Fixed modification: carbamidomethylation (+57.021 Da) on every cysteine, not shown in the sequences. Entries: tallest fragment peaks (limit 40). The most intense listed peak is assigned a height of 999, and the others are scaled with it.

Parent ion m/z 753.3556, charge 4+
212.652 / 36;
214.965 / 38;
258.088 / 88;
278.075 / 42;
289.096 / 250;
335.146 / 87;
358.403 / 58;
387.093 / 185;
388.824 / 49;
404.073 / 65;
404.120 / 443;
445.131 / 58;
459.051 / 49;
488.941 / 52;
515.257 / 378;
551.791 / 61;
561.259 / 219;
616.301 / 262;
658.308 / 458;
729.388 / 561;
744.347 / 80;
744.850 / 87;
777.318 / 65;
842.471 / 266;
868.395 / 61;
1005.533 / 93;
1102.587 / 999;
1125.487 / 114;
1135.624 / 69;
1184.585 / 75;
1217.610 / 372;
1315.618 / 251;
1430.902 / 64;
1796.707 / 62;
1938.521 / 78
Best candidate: YHGGFRCYPRNPCQDPYILTPENR (prob. 0.90)
PTMs: only the fixed ones | Molecular formula: C132H192N40O38S2 | Precursor mass error: +5.7 ppm | Intensity explained: 64% | Bonds covered: 7 of 23 | Measured neutral mass: 3009.393 Da | Order taken from the database: Y1-Q14, P21-R24
Labelled peaks:
y4: 515.257
y5: 616.301
y6: 729.388
y7: 842.471
y8: 1005.533
y9: 1102.587
y9++: 551.791
y10: 1217.610
y12-NH3++: 744.850
b12-H2O++: 744.347
internal PC: 258.088
internal CQ: 289.096
internal CQD: 404.120

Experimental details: The sample was sourced from Homo sapiens. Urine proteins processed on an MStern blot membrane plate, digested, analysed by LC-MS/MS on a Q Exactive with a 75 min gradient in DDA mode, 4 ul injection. The sample: material: urine; method: MStern blot, Q Exactive, 75 min gradient, DDA. Fragmentation was done with HCD.